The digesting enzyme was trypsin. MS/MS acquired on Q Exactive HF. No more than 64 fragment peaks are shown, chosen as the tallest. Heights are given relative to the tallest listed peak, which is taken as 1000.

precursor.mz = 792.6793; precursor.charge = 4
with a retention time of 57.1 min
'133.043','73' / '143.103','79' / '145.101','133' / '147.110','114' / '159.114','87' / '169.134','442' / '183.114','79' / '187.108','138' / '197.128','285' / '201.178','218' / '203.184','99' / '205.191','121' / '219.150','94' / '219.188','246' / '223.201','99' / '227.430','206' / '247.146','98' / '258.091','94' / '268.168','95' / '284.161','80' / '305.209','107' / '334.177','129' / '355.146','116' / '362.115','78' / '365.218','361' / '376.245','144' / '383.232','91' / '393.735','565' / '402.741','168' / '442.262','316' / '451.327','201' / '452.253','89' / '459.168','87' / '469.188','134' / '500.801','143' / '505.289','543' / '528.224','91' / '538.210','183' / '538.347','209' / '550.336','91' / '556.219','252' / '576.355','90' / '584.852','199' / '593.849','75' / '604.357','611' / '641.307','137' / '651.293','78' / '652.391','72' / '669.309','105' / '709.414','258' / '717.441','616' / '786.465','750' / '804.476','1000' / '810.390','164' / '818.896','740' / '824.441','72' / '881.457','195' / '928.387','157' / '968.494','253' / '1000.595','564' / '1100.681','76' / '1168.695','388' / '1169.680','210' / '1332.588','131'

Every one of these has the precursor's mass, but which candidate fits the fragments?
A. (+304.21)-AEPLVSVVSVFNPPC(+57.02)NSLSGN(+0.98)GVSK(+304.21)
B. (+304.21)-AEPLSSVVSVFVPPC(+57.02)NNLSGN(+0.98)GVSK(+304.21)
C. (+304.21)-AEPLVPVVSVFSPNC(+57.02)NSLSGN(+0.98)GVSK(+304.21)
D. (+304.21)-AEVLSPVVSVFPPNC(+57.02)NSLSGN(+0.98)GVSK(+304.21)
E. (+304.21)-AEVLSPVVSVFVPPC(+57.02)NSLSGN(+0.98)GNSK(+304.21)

(+304.21)-AEVLSPVVSVFVPPC(+57.02)NSLSGN(+0.98)GNSK(+304.21), option E. Tally of matched b and y ions: 5 for A, 4 for B, 4 for C, 8 for D and 13 for E.

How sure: 0.99
Peaks accounted for: 133.043 [imm(C(cam))], 159.114 [int(VS-CO)], 169.134 [int(PV-CO)], 187.108 [int(VS)], 197.128 [int(PV)], 258.091 [int(PC(+57.02))], 284.161 [int(SPV)], 305.209 [whole tag], 334.177 [int(SVF)], 362.115 [int(C(+57.02)NS)], 376.245 [b1], 469.188 [int(PPC(+57.02)N)], 505.289 [b2], 538.347 [y2], 556.219 [int(PPC(+57.02)NS)], 576.355 [a3], 604.357 [b3], 652.391 [y3], 709.414 [y4], 717.441 [b4], 786.465 [b5-H2O], 804.476 [b5], 810.390 [y13-NH3 2+], 818.896 [y13 2+], 824.441 [y5], 881.457 [y6], 968.494 [y7], 1000.595 [b7], 1168.695 [b9-H2O]